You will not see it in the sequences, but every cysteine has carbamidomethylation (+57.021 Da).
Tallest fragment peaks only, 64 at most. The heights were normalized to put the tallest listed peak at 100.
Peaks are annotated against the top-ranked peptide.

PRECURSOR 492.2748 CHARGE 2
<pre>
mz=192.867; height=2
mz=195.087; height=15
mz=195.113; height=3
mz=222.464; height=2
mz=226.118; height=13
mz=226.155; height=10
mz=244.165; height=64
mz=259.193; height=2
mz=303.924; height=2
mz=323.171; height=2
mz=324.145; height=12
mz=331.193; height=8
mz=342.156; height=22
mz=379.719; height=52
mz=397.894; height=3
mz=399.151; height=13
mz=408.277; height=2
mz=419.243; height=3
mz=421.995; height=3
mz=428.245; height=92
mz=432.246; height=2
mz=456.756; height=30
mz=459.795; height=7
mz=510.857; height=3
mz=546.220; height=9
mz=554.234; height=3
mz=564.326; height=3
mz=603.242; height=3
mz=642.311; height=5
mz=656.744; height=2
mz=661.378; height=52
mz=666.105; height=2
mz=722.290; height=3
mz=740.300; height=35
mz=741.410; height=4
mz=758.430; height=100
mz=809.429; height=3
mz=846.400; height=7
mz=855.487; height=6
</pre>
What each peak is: {"y6": 758.43, "y7²⁺": 428.25, "y6²⁺": 379.72, "y5": 661.38, "y8²⁺": 456.76, "b3": 226.12, "internal PK": 226.16, "y5²⁺": 331.19, "y7": 855.49, "y6-NH3": 741.41, "y4": 564.33, "internal PP": 195.11, "b8": 809.43, "b4": 323.17}
Ranked matches:
- AGPPPKNFR - 0.99
PTMs: none | Molecular formula: C45H70N14O11 | Precursor mass error: +0.2 ppm | Explained intensity: 62% | Cleavages seen: 6 of 8 | Order taken from the database: K6-F8

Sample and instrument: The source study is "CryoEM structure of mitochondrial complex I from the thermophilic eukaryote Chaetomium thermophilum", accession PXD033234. The sample analysed here came from Thermochaetoides thermophila. Recorded for this sample: material: purified mitochondrial complex I. Proteolysis: trypsin. The mass spectrometer used was Orbitrap Fusion Lumos, with HCD as the fragmentation method.